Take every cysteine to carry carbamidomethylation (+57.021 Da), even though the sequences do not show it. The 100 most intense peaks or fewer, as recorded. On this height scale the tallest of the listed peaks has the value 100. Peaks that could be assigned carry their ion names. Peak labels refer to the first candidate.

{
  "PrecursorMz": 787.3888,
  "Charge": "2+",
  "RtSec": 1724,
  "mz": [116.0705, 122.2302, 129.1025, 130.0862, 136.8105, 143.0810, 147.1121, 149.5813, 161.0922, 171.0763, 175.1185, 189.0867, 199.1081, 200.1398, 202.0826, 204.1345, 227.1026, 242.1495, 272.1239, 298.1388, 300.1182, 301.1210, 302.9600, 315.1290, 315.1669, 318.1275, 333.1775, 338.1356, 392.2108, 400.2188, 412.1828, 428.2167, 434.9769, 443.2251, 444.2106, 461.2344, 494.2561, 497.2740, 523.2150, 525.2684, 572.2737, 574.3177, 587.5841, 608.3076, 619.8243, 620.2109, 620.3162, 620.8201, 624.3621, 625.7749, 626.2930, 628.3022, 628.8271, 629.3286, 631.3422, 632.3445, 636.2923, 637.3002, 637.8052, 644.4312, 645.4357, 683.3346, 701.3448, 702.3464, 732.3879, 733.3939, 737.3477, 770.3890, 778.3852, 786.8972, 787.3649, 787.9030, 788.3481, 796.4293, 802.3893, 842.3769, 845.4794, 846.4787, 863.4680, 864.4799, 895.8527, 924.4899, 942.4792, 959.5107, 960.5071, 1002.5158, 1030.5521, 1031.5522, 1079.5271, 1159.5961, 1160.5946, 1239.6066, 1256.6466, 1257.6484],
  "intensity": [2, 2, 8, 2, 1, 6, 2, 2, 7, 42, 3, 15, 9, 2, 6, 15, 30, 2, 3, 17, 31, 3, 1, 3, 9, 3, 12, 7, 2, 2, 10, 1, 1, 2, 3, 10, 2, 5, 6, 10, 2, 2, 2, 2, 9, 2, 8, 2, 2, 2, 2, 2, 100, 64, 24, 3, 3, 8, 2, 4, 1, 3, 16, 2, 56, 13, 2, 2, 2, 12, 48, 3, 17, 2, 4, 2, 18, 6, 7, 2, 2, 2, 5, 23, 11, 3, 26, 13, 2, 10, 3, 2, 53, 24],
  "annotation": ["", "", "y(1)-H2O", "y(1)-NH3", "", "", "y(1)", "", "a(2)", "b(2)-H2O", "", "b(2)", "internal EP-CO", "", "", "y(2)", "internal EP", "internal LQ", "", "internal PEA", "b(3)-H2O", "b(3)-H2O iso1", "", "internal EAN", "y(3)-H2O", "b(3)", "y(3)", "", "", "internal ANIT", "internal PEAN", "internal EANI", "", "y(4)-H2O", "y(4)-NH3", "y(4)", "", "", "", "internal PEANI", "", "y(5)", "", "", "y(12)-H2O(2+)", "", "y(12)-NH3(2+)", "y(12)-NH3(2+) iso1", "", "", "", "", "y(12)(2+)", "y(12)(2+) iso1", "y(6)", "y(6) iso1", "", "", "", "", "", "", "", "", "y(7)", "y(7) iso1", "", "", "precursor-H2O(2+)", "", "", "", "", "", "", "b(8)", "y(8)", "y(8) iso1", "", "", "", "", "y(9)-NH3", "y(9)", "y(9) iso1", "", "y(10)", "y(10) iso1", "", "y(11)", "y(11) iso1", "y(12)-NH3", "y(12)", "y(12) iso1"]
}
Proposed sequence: STEPEANITGLQEGK
Conf.: 99%
Competing matches: none
Modifications: none; Theoretical neutral mass: 1572.7631 Da; Bonds covered: 13 of 14; Protein match: non-specific serine/threonine protein kinase (PSYICH_LOCUS4557, A0A9P0CR31); Organism: Psylliodes chrysocephalus; Precursor neutral mass: 1572.763 Da

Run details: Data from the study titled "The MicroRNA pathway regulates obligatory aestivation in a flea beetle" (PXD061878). In terms of species, the sample is from Psylliodes chrysocephalus. Protein cleavage by trypsin. These are HCD spectra acquired on Q Exactive.